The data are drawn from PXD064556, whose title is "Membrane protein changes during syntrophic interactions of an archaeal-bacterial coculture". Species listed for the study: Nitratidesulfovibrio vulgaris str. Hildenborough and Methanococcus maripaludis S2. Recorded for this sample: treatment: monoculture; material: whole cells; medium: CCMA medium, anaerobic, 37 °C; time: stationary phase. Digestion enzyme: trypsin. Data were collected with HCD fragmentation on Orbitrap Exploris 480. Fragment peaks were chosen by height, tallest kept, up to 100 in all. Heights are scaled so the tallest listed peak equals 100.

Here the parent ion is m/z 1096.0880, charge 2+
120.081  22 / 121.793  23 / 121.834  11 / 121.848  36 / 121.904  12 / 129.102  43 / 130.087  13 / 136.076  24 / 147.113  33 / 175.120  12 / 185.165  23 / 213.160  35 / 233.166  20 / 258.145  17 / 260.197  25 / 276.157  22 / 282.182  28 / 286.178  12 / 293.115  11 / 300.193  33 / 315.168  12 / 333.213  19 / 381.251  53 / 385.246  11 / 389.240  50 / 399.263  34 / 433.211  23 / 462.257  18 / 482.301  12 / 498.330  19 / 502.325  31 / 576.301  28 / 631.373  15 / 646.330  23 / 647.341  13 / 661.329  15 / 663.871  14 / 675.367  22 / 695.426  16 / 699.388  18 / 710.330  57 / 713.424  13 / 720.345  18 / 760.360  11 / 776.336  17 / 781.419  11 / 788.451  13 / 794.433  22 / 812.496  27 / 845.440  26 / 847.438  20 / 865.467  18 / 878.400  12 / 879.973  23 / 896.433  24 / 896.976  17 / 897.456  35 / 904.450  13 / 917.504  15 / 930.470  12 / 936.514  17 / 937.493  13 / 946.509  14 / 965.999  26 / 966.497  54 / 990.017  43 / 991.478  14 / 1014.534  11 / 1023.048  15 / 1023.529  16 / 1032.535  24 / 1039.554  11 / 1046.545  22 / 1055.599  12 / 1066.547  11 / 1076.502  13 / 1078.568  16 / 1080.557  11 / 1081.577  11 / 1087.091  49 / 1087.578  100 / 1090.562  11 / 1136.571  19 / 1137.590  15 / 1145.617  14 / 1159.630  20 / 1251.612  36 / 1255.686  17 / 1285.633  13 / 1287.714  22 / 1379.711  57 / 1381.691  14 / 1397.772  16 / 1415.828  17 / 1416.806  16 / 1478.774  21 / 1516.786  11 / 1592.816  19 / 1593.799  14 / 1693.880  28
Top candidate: IVSVVTNVKDAEAAYEILEK (45%); else LVSVVTNVKDAEAAYEILEK (45%)
I/L variants: identical fragment masses.
Observed mass: 2190.161 Da
Annotated peaks, taking the likeliest candidate:
- 129.102: y1-H2O
- 130.087: y1-NH3
- 136.076: imm. Y
- 147.113: y1
- 185.165: a2
- 213.160: b2
- 258.145: y2-H2O
- 276.157: y2
- 282.182: b3-H2O
- 286.178: int VSV
- 293.115: int YE
- 300.193: b3
- 315.168: int VTN
- 381.251: b4-H2O
- 385.246: int VSVV
- 389.240: y3
- 399.263: b4
- 498.330: b5
- 502.325: y4
- 631.373: y5
- 663.871: b13^2
- 699.388: b14^2
- 713.424: b7
- 794.433: y6
- 812.496: b8
- 845.440: b16^2
- 847.438: y15^2
- 865.467: y7
- 896.976: y16^2
- 936.514: y8
- 937.493: y17-H2O^2
- 946.509: y17^2
- 990.017: y18^2
- 1014.534: b19-NH3^2
- 1023.048: b19^2
- 1039.554: y19^2
- 1055.599: b10
- 1087.091: precursor-H2O^2
- 1087.578: precursor-NH3^2
- 1136.571: y10
- 1251.612: y11
- 1255.686: b12
- 1379.711: y12
- 1397.772: b14
- 1478.774: y13
- 1592.816: y14
- 1693.880: y15